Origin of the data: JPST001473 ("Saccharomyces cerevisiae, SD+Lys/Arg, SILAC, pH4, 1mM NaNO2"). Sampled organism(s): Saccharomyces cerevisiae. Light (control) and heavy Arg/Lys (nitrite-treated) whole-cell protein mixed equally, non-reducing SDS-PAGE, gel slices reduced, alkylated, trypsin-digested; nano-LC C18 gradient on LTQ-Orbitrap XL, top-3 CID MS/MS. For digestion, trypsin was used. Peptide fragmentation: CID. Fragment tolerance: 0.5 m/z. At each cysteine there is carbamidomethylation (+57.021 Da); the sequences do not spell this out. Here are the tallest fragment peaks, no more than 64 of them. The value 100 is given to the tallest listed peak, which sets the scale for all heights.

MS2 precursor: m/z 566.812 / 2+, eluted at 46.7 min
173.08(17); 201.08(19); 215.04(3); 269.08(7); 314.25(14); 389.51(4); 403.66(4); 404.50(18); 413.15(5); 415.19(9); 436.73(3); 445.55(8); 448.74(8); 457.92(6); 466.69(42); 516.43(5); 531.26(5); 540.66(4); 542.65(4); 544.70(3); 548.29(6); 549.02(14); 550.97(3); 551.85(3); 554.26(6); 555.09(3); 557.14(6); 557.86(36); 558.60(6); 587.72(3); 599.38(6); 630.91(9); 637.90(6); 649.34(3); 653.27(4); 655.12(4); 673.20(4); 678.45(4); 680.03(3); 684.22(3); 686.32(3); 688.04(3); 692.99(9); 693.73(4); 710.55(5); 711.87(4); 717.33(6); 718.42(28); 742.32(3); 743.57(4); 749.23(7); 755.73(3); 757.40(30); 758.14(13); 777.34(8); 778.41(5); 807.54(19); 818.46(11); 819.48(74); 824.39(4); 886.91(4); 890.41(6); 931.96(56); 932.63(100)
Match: SIITSDFFAK[+4.0251] (prob. 98%)
Chemical formula: C53H77[2H]4N11O16; Matched intensity: 48%; Protein match: Urea amidolyase (DUR1,2, P32528); Position in protein: 1053-1062; Organism: Saccharomyces cerevisiae; Observed mass: 1131.609 Da; Residues the ladder does not order: S1-I2, S5-D6, F7-K10
Peak assignments: 173.08 a2+ | 201.08 b2+ | 314.25 b3+ | 415.19 b4+ | 466.69 y8++ | 516.43 y4+ | 557.86 precursor-H2O++ | 599.38 b6-H2O+ | 718.42 y6+ | 819.48 y7+ | 932.63 y8+